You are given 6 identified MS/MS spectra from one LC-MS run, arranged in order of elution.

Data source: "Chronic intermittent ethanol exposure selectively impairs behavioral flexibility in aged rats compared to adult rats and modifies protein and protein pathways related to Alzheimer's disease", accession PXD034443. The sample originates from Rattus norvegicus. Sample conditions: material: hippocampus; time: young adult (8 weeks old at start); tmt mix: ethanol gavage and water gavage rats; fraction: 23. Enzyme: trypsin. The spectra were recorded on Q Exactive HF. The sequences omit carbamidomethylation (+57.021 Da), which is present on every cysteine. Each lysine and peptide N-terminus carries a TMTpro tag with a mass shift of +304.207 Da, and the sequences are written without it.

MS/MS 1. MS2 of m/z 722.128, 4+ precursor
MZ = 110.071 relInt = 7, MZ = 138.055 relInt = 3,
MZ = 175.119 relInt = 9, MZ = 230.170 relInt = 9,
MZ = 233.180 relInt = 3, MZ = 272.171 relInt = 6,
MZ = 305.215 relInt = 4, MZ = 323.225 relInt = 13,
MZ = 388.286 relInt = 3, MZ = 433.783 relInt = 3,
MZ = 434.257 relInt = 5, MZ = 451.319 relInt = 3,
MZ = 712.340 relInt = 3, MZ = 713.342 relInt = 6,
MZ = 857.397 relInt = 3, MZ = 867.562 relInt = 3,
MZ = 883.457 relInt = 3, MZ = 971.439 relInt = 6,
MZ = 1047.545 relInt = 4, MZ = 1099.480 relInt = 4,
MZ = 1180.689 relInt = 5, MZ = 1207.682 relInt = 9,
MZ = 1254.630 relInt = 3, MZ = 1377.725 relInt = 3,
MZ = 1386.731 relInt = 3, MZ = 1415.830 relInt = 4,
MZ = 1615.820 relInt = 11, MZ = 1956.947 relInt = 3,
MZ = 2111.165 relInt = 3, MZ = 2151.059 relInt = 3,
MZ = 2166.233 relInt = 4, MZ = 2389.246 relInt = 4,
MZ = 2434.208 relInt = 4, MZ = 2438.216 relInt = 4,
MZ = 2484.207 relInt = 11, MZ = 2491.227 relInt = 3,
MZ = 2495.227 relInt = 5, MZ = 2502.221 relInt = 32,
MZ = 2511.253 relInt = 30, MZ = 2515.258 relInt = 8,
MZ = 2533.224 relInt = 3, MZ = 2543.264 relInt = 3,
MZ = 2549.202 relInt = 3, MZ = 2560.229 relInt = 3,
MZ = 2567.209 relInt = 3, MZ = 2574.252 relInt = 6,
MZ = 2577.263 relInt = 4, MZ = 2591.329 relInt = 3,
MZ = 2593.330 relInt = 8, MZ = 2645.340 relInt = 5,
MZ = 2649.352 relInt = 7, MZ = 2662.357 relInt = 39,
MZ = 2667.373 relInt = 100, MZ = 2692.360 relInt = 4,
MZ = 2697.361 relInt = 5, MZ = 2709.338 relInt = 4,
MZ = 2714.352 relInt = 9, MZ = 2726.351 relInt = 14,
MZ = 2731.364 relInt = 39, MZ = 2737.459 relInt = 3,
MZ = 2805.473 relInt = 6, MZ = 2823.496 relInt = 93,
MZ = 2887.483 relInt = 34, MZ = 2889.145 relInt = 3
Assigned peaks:
175.119 y(1)
712.340 y(5)
1099.480 y(9)
434.257 b(1)
433.783 b(2)^2+
1207.682 b(5)
305.215 tag ion
Proposed peptide: EKPEDM[Oxidation]KENGSPYNYR
Reliability: high
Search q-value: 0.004

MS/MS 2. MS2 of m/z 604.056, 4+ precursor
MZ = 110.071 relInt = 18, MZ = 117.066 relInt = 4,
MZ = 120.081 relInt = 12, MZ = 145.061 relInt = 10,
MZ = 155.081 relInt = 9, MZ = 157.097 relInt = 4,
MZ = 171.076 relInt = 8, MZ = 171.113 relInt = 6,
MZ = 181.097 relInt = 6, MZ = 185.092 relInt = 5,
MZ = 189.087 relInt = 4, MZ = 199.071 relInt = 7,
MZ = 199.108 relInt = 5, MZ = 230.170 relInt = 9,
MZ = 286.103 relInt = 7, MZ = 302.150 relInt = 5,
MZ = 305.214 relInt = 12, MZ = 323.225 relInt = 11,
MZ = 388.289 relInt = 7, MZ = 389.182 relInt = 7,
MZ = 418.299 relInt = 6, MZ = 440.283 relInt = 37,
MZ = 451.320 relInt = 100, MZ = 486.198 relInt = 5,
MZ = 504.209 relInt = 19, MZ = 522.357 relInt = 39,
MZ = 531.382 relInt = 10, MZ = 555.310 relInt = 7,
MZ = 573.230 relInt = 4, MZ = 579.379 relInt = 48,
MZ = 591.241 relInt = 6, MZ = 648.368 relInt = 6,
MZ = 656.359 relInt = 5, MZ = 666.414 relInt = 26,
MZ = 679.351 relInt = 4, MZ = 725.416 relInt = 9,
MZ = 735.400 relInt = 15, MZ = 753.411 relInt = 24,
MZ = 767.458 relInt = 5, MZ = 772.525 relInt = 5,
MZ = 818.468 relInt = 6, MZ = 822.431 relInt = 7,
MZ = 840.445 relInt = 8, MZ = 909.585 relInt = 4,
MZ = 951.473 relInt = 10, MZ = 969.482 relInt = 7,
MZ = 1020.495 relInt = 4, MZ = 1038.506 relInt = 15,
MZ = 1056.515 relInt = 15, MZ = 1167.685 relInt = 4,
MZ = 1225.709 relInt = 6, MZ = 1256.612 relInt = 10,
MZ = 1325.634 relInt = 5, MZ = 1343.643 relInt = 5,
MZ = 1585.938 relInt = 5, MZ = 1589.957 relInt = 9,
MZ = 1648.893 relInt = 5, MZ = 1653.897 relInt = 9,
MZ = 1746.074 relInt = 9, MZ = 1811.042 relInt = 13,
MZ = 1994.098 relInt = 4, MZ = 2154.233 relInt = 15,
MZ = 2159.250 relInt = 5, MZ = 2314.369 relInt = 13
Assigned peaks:
451.320 y(1)
522.357 y(2)
579.379 y(3)
666.414 y(4)
767.458 y(5)
679.351 y(11)^2+
969.482 b(6)
1056.515 b(7)
951.473 b(6)-H2O
1038.506 b(7)-H2O
302.150 PGF internal
389.182 SPGF internal
504.209 PGFSD internal
591.241 PGFSDS internal
120.081 F immonium
305.214 tag ion
Proposed peptide: ESSPTYSPGFSDSTSGAK
Reliability: high
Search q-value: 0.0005

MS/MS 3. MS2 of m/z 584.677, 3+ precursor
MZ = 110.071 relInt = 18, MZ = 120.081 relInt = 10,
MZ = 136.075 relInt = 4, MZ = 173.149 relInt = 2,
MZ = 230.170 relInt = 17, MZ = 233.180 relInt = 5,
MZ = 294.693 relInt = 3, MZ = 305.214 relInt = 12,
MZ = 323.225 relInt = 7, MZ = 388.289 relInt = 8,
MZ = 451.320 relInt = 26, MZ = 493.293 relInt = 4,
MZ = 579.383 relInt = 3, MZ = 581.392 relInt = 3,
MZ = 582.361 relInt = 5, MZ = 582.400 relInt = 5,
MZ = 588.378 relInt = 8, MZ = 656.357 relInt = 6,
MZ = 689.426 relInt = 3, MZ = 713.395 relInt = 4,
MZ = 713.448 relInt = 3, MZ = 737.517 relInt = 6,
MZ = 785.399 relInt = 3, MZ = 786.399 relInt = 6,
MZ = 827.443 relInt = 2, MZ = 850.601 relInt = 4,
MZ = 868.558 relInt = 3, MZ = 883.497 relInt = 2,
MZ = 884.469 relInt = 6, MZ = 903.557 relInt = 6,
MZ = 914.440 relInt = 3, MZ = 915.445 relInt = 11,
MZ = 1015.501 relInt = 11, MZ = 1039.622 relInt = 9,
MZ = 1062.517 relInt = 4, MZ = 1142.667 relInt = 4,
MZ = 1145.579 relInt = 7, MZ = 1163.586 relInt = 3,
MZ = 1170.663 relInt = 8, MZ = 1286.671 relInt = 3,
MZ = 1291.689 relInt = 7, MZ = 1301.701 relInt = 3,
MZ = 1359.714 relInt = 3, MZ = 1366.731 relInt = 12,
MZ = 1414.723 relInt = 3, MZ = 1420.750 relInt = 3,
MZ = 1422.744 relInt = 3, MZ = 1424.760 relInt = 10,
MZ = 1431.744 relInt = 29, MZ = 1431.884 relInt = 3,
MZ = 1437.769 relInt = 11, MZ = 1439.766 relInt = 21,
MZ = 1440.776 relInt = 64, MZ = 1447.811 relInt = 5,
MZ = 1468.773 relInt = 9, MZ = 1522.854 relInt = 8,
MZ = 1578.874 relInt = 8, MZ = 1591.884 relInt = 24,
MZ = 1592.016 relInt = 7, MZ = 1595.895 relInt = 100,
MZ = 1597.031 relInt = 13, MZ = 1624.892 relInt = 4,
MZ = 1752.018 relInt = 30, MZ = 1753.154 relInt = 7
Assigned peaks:
451.320 y(1)
582.361 y(2)
713.395 y(3)
827.443 y(4)
884.469 y(5)
1015.501 y(6)
737.517 b(1)
868.558 b(2)
1039.622 b(4)
1170.663 b(5)
1301.701 b(6)
1142.667 a(5)
1752.018 precursor
305.214 tag ion
Proposed peptide: KMGNMMK
Reliability: high
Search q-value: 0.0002
Probable second peptide in the scan: TSYEEFTHK [z=3] - b(2) 493.293, y(2) 588.378, b(3) 656.357, y(3) 689.426, b(4) 785.399, b(5) 914.440

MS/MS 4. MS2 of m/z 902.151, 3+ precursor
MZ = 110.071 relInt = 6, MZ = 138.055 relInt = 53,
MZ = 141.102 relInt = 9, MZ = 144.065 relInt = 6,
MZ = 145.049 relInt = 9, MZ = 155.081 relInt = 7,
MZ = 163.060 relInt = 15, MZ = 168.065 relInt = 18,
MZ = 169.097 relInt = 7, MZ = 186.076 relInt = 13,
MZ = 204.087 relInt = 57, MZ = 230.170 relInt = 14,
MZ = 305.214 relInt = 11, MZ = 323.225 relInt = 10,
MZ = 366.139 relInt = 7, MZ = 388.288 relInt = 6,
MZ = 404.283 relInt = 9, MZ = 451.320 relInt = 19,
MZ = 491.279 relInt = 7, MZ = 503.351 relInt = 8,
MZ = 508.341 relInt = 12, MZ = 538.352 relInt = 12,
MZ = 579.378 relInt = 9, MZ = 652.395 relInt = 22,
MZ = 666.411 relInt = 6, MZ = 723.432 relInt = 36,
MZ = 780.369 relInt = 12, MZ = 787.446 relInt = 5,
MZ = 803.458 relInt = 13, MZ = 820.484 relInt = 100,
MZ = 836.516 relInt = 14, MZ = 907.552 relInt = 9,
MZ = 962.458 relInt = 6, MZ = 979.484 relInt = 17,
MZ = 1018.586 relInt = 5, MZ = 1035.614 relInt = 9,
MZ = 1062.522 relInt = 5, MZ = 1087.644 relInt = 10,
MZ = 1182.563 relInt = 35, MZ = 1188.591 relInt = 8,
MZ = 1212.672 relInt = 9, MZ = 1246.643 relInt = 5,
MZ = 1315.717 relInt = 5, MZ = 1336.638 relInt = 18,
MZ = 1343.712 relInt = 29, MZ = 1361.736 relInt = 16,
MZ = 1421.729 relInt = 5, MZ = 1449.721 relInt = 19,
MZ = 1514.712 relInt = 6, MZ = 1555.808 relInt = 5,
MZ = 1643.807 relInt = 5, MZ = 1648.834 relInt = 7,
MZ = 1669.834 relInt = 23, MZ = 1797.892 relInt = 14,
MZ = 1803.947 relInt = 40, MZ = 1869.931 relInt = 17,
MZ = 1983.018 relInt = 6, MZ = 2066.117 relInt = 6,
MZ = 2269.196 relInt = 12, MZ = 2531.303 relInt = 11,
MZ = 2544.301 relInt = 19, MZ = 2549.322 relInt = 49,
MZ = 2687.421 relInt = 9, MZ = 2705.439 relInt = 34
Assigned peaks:
451.320 y(1)
508.341 y(2)
579.378 y(3)
666.411 y(4)
723.432 y(5)
836.516 y(6)
907.552 y(7)
1035.614 y(8)
1361.736 y(11)
491.279 b(2)
780.369 b(5)
1212.672 b(6)
1343.712 b(7)
1669.834 b(10)
1797.892 b(11)
1018.586 y(8)-NH3
1315.717 a(7)
305.214 tag ion
Proposed peptide: ADSSDKMPNDQALGSAGK
Reliability: very high
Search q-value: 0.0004

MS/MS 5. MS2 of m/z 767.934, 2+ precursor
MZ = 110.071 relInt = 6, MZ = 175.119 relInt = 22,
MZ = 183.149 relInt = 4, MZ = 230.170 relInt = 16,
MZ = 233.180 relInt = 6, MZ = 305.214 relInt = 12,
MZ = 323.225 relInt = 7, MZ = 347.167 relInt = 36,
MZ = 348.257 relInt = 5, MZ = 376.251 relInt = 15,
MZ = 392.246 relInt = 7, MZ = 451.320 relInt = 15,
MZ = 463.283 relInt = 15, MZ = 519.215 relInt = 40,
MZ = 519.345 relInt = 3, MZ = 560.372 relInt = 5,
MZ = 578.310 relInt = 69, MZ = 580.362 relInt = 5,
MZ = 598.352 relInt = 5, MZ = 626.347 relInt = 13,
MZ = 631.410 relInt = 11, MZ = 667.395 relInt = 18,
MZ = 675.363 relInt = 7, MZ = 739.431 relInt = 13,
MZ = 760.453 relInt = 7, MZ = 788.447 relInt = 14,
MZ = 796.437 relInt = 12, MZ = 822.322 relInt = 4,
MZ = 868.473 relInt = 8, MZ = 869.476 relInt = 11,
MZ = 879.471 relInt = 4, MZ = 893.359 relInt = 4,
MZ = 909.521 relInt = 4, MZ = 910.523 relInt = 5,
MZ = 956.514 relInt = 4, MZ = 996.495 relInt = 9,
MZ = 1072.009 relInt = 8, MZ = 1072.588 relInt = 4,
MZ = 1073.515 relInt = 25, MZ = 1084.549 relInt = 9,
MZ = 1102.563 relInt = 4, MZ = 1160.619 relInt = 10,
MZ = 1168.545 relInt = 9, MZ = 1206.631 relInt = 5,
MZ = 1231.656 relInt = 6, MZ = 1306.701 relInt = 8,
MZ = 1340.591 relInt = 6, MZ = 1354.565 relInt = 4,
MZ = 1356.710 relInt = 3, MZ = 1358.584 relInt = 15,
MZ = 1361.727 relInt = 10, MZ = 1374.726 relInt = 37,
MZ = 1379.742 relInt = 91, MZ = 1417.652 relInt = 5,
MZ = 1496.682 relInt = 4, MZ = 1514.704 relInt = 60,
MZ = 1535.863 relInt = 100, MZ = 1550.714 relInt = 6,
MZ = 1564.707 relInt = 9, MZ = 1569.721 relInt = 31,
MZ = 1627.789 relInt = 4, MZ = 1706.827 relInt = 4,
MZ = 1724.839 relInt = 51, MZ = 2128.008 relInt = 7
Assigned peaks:
451.320 y(1)
580.362 y(2)
667.395 y(3)
796.437 y(4)
909.521 y(5)
1072.588 y(6)
376.251 b(1)
463.283 b(2)
626.347 b(3)
739.431 b(4)
868.473 b(5)
1084.549 b(7)
348.257 a(1)
598.352 a(3)
305.214 tag ion
Proposed peptide: ASYLESEK
Reliability: high
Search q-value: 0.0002

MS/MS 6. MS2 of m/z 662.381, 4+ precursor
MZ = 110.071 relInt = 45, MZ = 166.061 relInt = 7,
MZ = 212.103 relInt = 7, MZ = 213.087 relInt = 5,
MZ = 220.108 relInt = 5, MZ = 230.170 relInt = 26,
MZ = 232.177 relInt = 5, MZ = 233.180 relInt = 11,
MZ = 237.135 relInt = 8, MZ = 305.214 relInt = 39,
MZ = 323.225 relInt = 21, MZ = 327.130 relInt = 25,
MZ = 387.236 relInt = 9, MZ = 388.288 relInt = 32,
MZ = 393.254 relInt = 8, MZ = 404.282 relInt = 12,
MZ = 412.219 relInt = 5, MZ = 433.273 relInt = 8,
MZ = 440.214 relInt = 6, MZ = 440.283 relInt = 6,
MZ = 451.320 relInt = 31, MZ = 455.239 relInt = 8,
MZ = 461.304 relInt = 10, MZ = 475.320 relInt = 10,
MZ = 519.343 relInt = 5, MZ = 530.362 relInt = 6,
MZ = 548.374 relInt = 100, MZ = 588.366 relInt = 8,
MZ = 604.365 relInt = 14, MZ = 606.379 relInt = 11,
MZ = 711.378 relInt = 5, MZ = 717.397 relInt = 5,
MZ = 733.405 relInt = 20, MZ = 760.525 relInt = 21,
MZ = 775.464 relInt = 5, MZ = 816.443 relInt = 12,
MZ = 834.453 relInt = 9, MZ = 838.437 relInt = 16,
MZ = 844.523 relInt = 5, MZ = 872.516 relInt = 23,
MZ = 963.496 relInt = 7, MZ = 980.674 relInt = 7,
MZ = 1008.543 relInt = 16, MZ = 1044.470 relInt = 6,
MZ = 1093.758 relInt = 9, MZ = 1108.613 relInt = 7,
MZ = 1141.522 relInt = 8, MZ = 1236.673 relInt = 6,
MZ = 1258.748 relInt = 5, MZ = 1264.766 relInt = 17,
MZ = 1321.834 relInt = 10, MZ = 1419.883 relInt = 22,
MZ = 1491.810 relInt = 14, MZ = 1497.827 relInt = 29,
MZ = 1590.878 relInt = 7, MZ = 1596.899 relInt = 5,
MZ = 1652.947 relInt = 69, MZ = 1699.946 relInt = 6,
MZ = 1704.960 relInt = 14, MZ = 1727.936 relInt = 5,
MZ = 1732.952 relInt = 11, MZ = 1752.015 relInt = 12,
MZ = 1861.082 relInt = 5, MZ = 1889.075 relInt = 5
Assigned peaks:
451.320 y(1)
760.525 y(4)
404.282 b(1)
475.320 b(2)
604.365 b(3)
733.405 b(4)
834.453 b(5)
963.496 b(6)
816.443 b(5)-H2O
305.214 tag ion
Proposed peptide: VAEETEETSSSKPLVK
Reliability: high
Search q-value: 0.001